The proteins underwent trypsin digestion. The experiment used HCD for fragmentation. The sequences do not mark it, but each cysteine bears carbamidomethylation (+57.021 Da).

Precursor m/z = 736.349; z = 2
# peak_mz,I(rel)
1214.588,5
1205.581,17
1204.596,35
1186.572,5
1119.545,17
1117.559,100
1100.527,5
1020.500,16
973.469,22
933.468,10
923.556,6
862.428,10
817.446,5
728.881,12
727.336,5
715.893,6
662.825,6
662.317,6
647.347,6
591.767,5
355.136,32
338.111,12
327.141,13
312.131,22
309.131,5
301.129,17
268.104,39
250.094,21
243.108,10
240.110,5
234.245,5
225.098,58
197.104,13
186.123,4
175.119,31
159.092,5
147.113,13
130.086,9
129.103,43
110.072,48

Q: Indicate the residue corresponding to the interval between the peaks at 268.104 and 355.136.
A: A difference of 87.032 is observed; it matches serine (S), residue mass 87.032.

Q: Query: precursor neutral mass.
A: 1470.683 Da, obtained as 2 × (m/z − 1.00728).

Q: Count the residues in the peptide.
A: A total of 14 residues.

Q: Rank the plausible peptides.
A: [Carbamyl]-SHSPSASQSGSQLR
How sure: 99%
Not ruled out: none close

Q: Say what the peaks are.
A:
y11	1117.559
internal-HS	225.098
immonium H	110.072
b2	268.104
y12	1204.596
b3	355.136
y1	175.119
b2-H2O	250.094
y10	1020.500
a3	327.141
internal-HS-CO	197.104
y8	862.428
y9	933.468
y13-NH3 2+	662.825
y13-H2O 2+	662.317
y6	647.347
y11-NH3	1100.527
y12-H2O	1186.572
a2	240.110
parent-H2O 2+	727.336

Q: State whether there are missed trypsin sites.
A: No.